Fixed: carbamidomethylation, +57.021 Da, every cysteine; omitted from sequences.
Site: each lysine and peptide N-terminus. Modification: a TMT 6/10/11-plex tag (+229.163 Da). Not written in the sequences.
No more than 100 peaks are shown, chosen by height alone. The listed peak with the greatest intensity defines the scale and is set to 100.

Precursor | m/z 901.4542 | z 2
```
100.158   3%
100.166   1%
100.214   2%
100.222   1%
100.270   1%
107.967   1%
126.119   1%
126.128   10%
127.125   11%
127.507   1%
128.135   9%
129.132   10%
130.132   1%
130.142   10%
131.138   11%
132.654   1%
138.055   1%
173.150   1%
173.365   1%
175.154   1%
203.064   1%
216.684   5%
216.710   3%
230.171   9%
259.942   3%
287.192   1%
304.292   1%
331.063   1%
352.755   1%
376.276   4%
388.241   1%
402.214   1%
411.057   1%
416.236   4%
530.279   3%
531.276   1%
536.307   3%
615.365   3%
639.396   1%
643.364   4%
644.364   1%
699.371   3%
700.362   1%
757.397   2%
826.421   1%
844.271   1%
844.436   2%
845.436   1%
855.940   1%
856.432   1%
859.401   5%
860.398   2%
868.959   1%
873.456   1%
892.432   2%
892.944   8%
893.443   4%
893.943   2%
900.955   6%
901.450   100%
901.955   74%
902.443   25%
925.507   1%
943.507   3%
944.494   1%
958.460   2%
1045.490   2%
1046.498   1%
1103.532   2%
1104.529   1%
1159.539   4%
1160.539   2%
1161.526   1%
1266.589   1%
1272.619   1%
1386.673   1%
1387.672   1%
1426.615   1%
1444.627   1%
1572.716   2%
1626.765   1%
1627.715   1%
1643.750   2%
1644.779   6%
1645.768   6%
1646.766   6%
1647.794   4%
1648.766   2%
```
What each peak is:
376.276  y1
536.307  y2
699.371  y3
859.401  y4
958.460  y5
1045.490  y6
1159.539  y7
1272.619  y8
1386.673  y9
287.192  b1
416.236  b2
530.279  b3
643.364  b4
757.397  b5
844.436  b6
943.507  b7
1103.532  b8
1266.589  b9
1426.615  b10
826.421  b6-18
925.507  b7-18
388.241  a2
615.365  a4
892.432  precursor-18(2+)
892.944  precursor-17(2+)
901.450  precursor(2+)
230.171  tag ion
126.119  reporter ion
126.128  reporter ion
127.125  reporter ion
128.135  reporter ion
129.132  reporter ion
130.132  reporter ion
130.142  reporter ion
131.138  reporter ion
644.364  b4+i
845.436  b6+i
860.398  y4+i
893.443  precursor-17(2+)+i
893.943  precursor-17(2+)+2i
901.955  precursor(2+)+i
1046.498  y6+i
1104.529  b8+i
1160.539  y7+i
1387.672  y9+i
Match: GENINSVCYCK (0.99)
Modifications: only the fixed ones
Chemical formula: C70[13C]8H126N18[15N]2O24S2
Organism: Rattus norvegicus
Neutral mass: 1800.894 Da
Order not shown by the fragments: none

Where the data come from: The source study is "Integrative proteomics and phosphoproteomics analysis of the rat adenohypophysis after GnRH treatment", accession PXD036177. The sample analysed here came from Rattus norvegicus. Enzyme used for proteolysis: trypsin. The fragmentation method was HCD, and the measurements were made on Q Exactive HF.